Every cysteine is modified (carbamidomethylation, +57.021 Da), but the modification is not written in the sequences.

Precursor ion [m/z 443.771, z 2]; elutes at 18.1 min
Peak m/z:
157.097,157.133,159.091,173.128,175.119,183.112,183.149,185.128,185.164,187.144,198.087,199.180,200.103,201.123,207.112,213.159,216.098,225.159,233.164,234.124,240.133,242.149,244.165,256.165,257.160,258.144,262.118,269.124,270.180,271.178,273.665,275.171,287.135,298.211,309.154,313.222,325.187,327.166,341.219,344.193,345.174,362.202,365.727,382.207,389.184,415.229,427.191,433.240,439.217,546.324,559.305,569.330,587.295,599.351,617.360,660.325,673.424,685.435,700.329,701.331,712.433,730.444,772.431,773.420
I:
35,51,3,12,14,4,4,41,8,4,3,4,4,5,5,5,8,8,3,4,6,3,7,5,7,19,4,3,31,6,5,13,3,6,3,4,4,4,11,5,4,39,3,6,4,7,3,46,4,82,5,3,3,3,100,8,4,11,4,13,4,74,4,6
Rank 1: GVLAIASQK (toss-up, 50%); alternatively GVLALASQK (toss-up, 50%)
I/L variants: identical fragment masses.
Fragment ions for the first candidate:
157.097	b2
157.133	internal LA-28
185.128	internal LA
185.164	internal VL-28
198.087	internal SQ-18
213.159	internal VL
216.098	internal SQ
256.165	internal AIA
257.160	y2-18
258.144	y2-17
269.124	internal ASQ-18
270.180	b3
273.665	y5^2+
275.171	y2
287.135	internal ASQ
298.211	internal LAI
313.222	a4
341.219	b4
344.193	y3-18
345.174	y3-17
362.202	y3
365.727	y7^2+
415.229	y4-18
433.240	y4
546.324	y5
599.351	y6-18
617.360	y6
712.433	y7-18
730.444	y7

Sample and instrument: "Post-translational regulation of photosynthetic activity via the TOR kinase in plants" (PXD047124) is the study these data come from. The sample was prepared from Nicotiana benthamiana. The sample: material: leaf; treatment: biotin labelling; extract: streptavidin enrichment of biotinylated proteins. The peptides result from digestion with trypsin. The mass spectrometer used was Q Exactive, with HCD as the fragmentation method.